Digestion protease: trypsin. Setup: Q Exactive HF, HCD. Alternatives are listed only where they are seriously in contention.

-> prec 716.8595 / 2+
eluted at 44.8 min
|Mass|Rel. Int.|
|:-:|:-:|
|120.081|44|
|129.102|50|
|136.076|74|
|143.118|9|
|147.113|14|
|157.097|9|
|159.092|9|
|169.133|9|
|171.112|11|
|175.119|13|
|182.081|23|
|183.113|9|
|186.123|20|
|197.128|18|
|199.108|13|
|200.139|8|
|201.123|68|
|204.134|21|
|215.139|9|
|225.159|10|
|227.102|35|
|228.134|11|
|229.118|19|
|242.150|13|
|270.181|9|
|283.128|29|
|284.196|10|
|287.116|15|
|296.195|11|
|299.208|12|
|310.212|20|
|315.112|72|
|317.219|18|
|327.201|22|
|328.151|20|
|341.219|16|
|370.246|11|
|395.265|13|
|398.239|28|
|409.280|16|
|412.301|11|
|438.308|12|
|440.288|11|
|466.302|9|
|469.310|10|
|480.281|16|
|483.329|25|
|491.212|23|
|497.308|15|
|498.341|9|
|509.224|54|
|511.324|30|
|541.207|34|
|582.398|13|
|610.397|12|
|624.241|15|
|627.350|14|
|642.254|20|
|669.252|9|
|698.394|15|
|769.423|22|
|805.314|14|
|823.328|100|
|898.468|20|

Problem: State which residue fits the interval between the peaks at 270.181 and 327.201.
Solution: Gap of 57.020 observed, consistent with residue mass 57.021 for glycine (G).

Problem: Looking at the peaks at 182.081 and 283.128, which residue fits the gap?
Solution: The spacing comes out at 101.047. That corresponds to threonine (T), residue mass 101.048.

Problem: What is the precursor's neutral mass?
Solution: (m/z − 1.00728) × 2 = 1431.704 Da.

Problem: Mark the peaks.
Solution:
y1 +Y 182.08
y2 +T 283.13
y4 +PE 509.22
y5 +C(+57.02) 669.25
y7 +PG 823.33
b2 +GV 157.10
b3 +L 270.18
b4 +G 327.20
b5 +L 440.29
b6 +A 511.32
b7 +V 610.40
y4-H2O 491.21
y7-H2O 805.31
a2 129.10
a4 299.21
a6 483.33
a7 582.40
int. GLA 242.15
int. LGL 284.20
int. PGC(+57.02) 315.11
int. PET 328.15
int. GLAV 341.22
int. PGC(+57.02)PE 541.21
int. PGC(+57.02)PET 642.25
Y immonium 136.08

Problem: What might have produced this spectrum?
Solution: GVLGLAVPGC(+57.02)PETY
Match probability: 0.99
Also possible: none close

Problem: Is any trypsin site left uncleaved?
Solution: None were missed.

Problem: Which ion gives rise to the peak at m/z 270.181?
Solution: m/z 270.181 = b3; the first 3 residues (GVL), charge 1+.

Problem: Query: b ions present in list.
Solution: b2, b3, b4, b5, b6 and b7.